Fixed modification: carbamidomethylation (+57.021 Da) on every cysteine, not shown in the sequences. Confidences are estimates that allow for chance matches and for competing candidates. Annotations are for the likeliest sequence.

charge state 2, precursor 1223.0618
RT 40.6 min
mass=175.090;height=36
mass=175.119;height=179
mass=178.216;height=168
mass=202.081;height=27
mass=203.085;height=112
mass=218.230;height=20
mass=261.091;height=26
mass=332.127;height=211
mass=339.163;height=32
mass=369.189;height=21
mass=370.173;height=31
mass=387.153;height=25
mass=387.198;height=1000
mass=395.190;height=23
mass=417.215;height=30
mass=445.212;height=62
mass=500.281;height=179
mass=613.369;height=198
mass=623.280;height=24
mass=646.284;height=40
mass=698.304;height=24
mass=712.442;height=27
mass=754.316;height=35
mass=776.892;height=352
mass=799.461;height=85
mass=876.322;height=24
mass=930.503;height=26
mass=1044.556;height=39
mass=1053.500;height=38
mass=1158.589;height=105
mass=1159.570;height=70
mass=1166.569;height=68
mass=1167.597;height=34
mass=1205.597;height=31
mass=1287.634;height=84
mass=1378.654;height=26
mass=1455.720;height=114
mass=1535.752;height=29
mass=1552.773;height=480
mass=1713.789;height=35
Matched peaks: 175.119: y1; 387.198: y3; 500.281: y4; 613.369: y5; 712.442: y6; 799.461: y7; 930.503: y8; 1044.556: y9; 1158.589: y10; 1287.634: y11; 1455.720: y13; 1552.773: y14; 776.892: y14²⁺; 203.085: b2; 332.127: b3; 445.212: b4; 646.284: b6; 369.189: y3-H2O; 370.173: y3-NH3; 1535.752: y14-NH3; 876.322: b8-NH3; 175.090: a2; 417.215: a4; 202.081: internal NS; 261.091: internal ME; 395.190: internal PPAE; 623.280: internal PPAENN
Best match: AMEINSSCPPAENNMSVLIPDR
Probability: 0.99
PTMs: only the fixed ones; Formula: C100H165N29O36S3; Calculated monoisotopic mass: 2444.1134 Da; Error: -1.8 ppm; Matched intensity: 85%; Backbone bonds with an ion: 16 of 21

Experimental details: The mass spectrometer used was Orbitrap Fusion ETD, with HCD as the fragmentation method. Origin: chemical peptide synthesis.